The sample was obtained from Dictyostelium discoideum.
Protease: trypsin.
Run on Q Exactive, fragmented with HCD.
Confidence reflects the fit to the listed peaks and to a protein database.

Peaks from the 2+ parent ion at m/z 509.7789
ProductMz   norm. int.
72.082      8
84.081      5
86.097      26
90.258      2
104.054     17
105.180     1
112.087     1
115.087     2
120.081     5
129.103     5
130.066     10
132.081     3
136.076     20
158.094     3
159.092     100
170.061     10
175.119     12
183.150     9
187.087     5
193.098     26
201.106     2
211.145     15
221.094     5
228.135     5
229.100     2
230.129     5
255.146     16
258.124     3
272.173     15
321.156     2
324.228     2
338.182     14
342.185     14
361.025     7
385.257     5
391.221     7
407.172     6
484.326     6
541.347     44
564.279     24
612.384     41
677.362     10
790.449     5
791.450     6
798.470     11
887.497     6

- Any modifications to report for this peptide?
  Negative.

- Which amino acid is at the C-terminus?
  That is arginine (R).

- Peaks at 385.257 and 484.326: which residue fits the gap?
  Observed difference: 99.069. Matching residue: valine (V). Residue mass: 99.068.

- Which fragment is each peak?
  Imm-W = 159.092 | y5 = 541.347 | y6 = 612.384 | a2 = 193.098 | Imm-L/I = 86.097 | Imm-Y = 136.076 | y2-NH3 = 255.146 | y2 = 272.173 | int(IP) = 211.145 | y1 = 175.119 | y7 = 798.470 | int(IP-CO) = 183.150 | Imm-V = 72.082 | y7-NH3^2 = 391.221 | b3 = 407.172 | y4 = 484.326 | b2 = 221.094 | y3 = 385.257 | int(AGV) = 228.135 | int(WA-CO) = 230.129 | y1-NH3 = 158.094 | int(WA) = 258.124 | Imm-R-NH3 = 112.087

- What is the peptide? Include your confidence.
  GYWAGVIPR
Confidence: 99%
Next best: none close
Likely also present: MPLIPEYR [z=2] - b2 = 229.100 | y2 = 338.182 | b3 = 342.185 | y4 = 564.279 | y5 = 677.362 | y6 = 790.449 | y7 = 887.497